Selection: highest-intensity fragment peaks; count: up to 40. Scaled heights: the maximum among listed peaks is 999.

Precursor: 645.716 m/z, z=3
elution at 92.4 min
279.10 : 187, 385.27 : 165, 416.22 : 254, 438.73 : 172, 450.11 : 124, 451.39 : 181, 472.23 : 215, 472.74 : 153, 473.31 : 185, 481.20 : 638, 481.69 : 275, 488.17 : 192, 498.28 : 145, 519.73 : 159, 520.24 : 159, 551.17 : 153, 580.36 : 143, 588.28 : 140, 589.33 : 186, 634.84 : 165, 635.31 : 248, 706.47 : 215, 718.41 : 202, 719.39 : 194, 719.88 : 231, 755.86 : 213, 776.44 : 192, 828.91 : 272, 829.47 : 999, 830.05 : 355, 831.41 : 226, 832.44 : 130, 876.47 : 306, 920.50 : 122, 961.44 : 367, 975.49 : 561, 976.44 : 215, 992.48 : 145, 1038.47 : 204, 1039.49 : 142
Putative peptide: [TMTpro]-DGQLLLADVAHLPLR
Confidence: high
Competing matches: nothing close
Cleavages seen: 7 of 14; Protein's organism: Streptomyces formicae; Measured neutral mass: 1934.126 Da
Assigned peaks: 481.20 [y4-NH3 or y13-H2O+++], 635.31 [y5], 719.88 [b11++], 831.41 [b5], 706.47 [y6], 718.41 [b4], 776.44 [b12++], 385.27 [y3], 498.28 [y4], 588.28 [b3-NH3], 832.44 [b5 isotope], 920.50 [y8]

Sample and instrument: Species of origin: Streptomyces formicae. Protein digestion was performed with trypsin. Acquisition details: instrument Orbitrap Eclipse, fragmentation CID. The fragment scans are low resolution (about ±0.5 m/z).